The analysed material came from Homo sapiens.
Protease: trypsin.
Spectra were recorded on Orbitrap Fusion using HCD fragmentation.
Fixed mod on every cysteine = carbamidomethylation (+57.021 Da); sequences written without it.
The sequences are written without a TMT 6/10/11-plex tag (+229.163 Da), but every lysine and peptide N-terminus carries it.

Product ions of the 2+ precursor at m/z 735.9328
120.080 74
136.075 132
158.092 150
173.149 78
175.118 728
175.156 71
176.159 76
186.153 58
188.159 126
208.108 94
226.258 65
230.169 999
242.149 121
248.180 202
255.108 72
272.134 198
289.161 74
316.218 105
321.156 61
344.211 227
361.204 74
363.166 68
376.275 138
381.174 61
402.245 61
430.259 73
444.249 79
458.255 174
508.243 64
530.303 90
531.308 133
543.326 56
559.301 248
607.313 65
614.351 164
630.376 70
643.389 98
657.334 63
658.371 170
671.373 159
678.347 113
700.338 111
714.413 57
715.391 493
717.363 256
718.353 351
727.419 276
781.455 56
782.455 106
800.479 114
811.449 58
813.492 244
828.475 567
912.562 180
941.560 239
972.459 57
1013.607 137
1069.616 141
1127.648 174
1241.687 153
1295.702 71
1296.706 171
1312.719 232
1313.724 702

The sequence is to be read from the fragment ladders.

The precursor ion at m/z 735.9328 carries charge 2+, so its neutral mass is 1469.851 Da.

y-ion series, C-terminus onward, starting at 19.018 (water plus a proton):
y1 175.118: +156.100 = R
y2 289.161: +114.043 = N
y3 402.245: +113.084 = L/I
y4 530.303: +128.058 = Q
y5 643.389: +113.086 = L/I
y7 813.492: +170.103 = possibly A + V, or G + L/I
y8 912.562: +99.070 = V
y9 1013.607: +101.045 = T
y10 1127.648: +114.041 = N
Remainder from the last y ion to MH+: 343.21 = N with the terminal +229.16

b series from the N-terminal end, starting value H+ (1.007):
b1 344.211: +343.204 = N with the terminal +229.16
b2 458.255: +114.044 = N
b3 559.301: +101.046 = T
b4 658.371: +99.070 = V
b5 715.391: +57.020 = G
b6 828.475: +113.084 = L/I
b7 941.560: +113.085 = L/I
b8 1069.616: +128.056 = Q
From: last b ion; to: whole peptide (MH+ - H2O); difference: 383.23 = a gap of unknown composition

NNTVGLIQLNR matches; calculated mass 1469.852 Da. The mass differences alone cannot distinguish L from I.

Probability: 99%
Fragment matches:
ion	m/z
y1-NH3	158.09
y1	175.12
intact tag	230.17
internal IQ	242.15
y2-NH3	272.13
y2	289.16
a1	316.22
b1	344.21
y3	402.25
a2	430.26
b2	458.26
y4	530.30
a3	531.31
b3	559.30
a4	630.38
y5	643.39
b4	658.37
b5	715.39
precursor-NH3 2+	727.42
a6	800.48
b6-NH3	811.45
y7	813.49
b6	828.48
y8	912.56
b7	941.56
y9	1013.61
b8	1069.62
y10	1127.65